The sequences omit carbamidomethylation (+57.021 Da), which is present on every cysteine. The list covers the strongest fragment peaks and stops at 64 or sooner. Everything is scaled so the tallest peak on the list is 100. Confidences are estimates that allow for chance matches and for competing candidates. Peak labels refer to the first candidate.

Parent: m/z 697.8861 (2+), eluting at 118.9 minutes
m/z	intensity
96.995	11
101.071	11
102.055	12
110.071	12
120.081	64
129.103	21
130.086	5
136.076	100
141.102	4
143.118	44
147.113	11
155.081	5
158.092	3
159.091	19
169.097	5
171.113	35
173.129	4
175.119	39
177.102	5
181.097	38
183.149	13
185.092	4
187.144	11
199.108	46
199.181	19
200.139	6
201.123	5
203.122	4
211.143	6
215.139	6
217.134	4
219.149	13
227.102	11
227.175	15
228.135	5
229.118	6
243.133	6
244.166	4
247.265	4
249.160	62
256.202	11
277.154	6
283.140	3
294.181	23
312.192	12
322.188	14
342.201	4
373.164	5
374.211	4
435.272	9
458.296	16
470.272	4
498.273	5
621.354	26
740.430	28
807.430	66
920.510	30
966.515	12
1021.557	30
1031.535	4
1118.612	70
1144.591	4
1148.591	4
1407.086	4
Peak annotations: imm. F 120.081, imm. Y 136.076, y1-17 158.092, imm. W 159.091, internal PT-28 171.113, y1 175.119, internal PT-18 181.097, internal TI-28 187.144, internal PT 199.108, internal TI 215.139, a2 249.160, b2 277.154, internal PTI-18 294.181, internal PTI 312.192, y2 322.188, internal WW 373.164, b3 374.211, y3 435.272, internal PTIW 498.273, y4 621.354, y5 807.430, y6 920.510, y7 1021.557, y8 1118.612
Match: IYPTIWWLFR, 99%
Modifications: none; Mass error: +2.1 ppm; Matched intensity: 66%; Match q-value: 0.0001; Order taken from the database: I1-Y2

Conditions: The sample analysed here came from Homo sapiens. The sample: strain: HBLAK; material: cultured cells; genotype: empty vector control; health: benign urothelial; medium: CnT-Prime epithelial culture medium. The digest was prepared with trypsin. Spectra were acquired by HCD fragmentation; the instrument was Q Exactive.